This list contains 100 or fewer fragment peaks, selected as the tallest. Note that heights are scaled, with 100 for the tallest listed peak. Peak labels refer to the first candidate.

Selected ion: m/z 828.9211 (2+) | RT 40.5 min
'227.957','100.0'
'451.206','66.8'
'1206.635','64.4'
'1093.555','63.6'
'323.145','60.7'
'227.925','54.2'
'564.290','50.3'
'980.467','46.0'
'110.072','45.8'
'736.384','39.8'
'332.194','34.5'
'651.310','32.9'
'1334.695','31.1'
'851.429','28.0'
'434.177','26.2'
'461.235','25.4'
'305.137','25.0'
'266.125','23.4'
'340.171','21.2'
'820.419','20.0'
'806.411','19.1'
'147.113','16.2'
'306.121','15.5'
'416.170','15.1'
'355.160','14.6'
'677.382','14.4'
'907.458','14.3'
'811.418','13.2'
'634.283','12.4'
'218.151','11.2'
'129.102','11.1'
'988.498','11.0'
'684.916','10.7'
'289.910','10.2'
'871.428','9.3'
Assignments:
110.072 → H immonium
129.102 → y(1)-H2O+
147.113 → y(1)+
218.151 → y(2)+
266.125 → internal-HQ
305.137 → b(3)-H2O+
306.121 → b(3)-NH3+
323.145 → b(3)+
332.194 → y(3)+
434.177 → b(4)-NH3+
451.206 → b(4)+
461.235 → y(4)+
564.290 → b(5)+
634.283 → y(5)-NH3+
651.310 → y(5)+
677.382 → b(6)+
736.384 → y(12)++
806.411 → b(7)+
820.419 → p-NH3++
851.429 → y(7)+
907.458 → b(8)+
980.467 → y(8)+
1093.555 → y(9)+
1206.635 → y(10)+
1334.695 → y(11)+
Rank 1: ANHQLLETVW[Trp->Kynurenin]ENAK (very likely)
PTMs: oxidation to kynurenine on W10
Chemical formula: C72H113N21O24
Monoisotopic mass: 1655.8267 Da
Precursor mass error: +0.6 ppm
Cleavages seen: 12 of 13
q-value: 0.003
Stretches of unproven order: A1-N2

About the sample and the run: Species listed for the study: Mus musculus and Heterocephalus glaber. Sample conditions: extract: in-gel tryptic digest. Proteolytic enzyme: trypsin. MS2 spectra: HCD, acquired on Orbitrap Exploris 480.